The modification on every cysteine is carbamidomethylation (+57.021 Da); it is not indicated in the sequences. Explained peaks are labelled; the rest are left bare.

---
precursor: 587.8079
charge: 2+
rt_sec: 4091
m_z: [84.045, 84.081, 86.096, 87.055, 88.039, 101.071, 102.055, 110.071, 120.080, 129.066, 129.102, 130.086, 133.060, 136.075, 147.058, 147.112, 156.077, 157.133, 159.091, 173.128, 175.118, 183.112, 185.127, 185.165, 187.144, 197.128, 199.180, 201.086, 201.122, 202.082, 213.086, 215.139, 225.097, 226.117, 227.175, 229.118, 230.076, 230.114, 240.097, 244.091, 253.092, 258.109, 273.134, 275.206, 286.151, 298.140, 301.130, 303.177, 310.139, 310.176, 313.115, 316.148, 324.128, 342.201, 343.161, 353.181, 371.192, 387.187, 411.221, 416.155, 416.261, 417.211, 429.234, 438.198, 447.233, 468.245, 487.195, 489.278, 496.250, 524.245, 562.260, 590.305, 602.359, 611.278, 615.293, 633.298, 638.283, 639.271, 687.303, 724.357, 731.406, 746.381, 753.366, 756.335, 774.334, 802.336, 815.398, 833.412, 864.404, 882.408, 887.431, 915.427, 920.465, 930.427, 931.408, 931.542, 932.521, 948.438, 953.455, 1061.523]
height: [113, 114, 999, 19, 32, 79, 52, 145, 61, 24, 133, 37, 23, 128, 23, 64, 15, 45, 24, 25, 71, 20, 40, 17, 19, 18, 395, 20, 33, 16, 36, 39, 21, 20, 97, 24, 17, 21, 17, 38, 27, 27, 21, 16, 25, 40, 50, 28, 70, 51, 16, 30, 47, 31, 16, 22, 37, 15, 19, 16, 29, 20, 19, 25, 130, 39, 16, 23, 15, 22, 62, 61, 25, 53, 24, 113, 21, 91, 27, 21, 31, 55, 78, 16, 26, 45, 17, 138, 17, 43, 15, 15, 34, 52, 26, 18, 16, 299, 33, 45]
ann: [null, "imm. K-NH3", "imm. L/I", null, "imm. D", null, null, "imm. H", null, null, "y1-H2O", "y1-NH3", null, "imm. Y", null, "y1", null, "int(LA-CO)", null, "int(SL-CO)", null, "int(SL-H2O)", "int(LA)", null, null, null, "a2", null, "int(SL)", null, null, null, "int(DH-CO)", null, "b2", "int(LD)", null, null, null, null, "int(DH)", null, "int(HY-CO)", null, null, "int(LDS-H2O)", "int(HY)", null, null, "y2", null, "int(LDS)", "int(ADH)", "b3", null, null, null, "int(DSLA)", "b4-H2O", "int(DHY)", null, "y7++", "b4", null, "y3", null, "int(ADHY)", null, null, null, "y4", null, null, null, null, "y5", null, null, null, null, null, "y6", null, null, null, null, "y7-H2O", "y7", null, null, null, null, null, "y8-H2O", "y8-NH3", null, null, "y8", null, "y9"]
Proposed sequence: LLDSLADHYK (prob. 0.99)
PTMs: none
Molecular formula: C53H83N13O17
Precursor mass error: -1.5 ppm
Matched intensity: 66%
Bond coverage: 9 of 9
Protein's organism: Mytilus edulis
Observed mass: 1173.601 Da
Stretches of unproven order: none

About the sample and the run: Sample: Mytilus edulis. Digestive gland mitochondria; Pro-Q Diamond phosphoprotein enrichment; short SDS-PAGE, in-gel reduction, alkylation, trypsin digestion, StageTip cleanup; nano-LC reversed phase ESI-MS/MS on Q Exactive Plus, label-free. Experimental condition: material: digestive gland mitochondria; extract: phosphoprotein enrichment; treatment: hypoxia-reoxygenation (10 min anoxia, 15 min reoxygenation). Protease for the digest: trypsin.